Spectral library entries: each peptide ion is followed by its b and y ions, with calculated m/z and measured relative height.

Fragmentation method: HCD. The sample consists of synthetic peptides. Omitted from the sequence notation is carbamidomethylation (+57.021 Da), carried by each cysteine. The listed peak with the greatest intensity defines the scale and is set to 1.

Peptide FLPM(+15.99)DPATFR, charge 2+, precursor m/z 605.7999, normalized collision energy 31
175.119 <0.046> "y1",
261.160 <0.057> "b2",
296.166 <0.016> "y5++",
322.187 <0.012> "y2",
358.213 <0.008> "b3",
423.235 <0.014> "y3",
427.197 <0.018> "y7++",
475.724 <1.000> "y8++",
494.272 <0.016> "y4",
532.266 <0.020> "y9++",
591.325 <0.511> "y5",
706.352 <0.178> "y6",
853.387 <0.108> "y7",
950.440 <0.231> "y8",
1063.524 <0.037> "y9"

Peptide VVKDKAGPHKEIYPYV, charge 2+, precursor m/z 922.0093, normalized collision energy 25
281.150 <0.121> "y2",
378.202 <1.000> "y3",
442.266 <0.117> "b4",
541.266 <0.302> "y4",
641.398 <0.064> "b6",
651.880 <0.077> "b12++",
733.412 <0.659> "b13++",
781.938 <0.239> "b14++",
822.941 <0.075> "y14++",
863.470 <0.507> "b15++",
872.475 <0.105> "y15++",
1060.626 <0.083> "b10",
1189.669 <0.055> "b11",
1202.620 <0.083> "y10",
1302.753 <0.239> "b12",
1465.816 <0.579> "b13"

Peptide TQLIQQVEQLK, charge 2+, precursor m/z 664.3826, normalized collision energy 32
147.113 <0.062> "y1",
230.114 <1.000> "b2",
260.197 <0.056> "y2",
343.198 <0.498> "b3",
388.255 <0.084> "y3",
436.745 <0.009> "y7++",
456.282 <0.053> "b4",
493.287 <0.007> "y8++",
517.298 <0.163> "y4",
584.340 <0.015> "b5",
616.366 <0.133> "y5",
744.425 <0.169> "y6",
811.467 <0.014> "b7",
872.484 <0.359> "y7",
940.510 <0.004> "b8",
985.568 <0.362> "y8",
1098.652 <0.404> "y9",
1226.710 <0.005> "y10"

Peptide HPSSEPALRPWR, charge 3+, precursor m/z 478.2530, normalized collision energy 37
175.119 <0.779> "y1",
235.119 <0.673> "b2",
448.267 <0.825> "y7++",
458.251 <0.373> "y3",
512.788 <0.053> "y8++",
556.304 <0.310> "y9++",
599.820 <0.735> "y10++",
614.352 <0.073> "y4",
648.346 <1.000> "y11++",
895.526 <0.095> "y7"

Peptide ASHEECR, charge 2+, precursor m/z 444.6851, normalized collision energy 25
159.076 <0.017> "b2",
175.119 <0.098> "y1",
296.135 <0.063> "b3",
335.150 <0.095> "y2",
365.650 <1.000> "y5++",
409.167 <0.283> "y6++",
425.178 <0.025> "b4",
464.192 <0.073> "y3",
593.235 <0.316> "y4",
730.294 <0.086> "y5"

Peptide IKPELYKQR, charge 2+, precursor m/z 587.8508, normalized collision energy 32
175.119 <0.045> "y1",
242.186 <0.101> "b2",
303.178 <0.018> "y2",
354.214 <0.018> "y5++",
418.735 <0.024> "y6++",
431.272 <0.030> "y3",
467.261 <0.900> "y7++",
531.309 <0.154> "y8++",
594.336 <0.079> "y4",
707.420 <0.151> "y5",
836.462 <0.072> "y6",
933.515 <1.000> "y7",
1061.610 <0.004> "y8"